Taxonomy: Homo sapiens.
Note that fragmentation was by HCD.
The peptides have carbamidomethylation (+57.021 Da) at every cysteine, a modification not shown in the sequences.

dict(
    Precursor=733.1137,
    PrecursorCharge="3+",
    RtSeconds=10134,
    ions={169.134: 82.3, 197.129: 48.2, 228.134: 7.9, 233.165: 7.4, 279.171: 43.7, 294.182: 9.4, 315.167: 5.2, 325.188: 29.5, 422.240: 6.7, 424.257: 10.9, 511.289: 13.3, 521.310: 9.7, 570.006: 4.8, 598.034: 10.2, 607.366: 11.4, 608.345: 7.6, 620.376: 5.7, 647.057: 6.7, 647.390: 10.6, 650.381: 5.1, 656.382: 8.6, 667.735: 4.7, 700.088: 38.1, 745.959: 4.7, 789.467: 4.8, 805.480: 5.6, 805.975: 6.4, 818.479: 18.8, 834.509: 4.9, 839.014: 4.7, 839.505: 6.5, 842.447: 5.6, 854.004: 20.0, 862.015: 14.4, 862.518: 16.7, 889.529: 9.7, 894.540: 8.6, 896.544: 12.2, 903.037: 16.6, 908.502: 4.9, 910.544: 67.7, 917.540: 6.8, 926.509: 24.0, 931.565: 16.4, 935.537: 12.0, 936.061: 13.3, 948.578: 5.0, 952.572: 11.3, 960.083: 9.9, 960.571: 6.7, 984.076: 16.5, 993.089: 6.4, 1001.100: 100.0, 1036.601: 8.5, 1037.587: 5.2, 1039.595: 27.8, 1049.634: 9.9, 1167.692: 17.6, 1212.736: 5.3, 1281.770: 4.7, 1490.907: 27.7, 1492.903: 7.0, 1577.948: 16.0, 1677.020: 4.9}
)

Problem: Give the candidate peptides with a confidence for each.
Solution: VPPVQVSPLIKLGRYSALFL
Confidence: confident

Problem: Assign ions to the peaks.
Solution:
1001.100 → y18²⁺
169.134 → a2
197.129 → b2
279.171 → y2
700.088 → y19³⁺
325.188 → PVQ internal
1039.595 → y9
1490.907 → y13
926.509 → y8
1167.692 → y10
903.037 → y16²⁺
1577.948 → y14
511.289 → y9-H2O²⁺
952.572 → y17²⁺
424.257 → PVQV internal
960.083 → b18²⁺
1049.634 → y19²⁺
521.310 → b5
294.182 → b3
894.540 → b17-H2O²⁺
228.134 → VQ internal
608.345 → PPVQVS internal
917.540 → b9
422.240 → PPVQ internal
620.376 → b6
315.167 → QVS internal
1677.020 → y15
908.502 → y8-H2O
789.467 → y14²⁺
839.014 → y15²⁺
745.959 → y13²⁺
667.735 → y18³⁺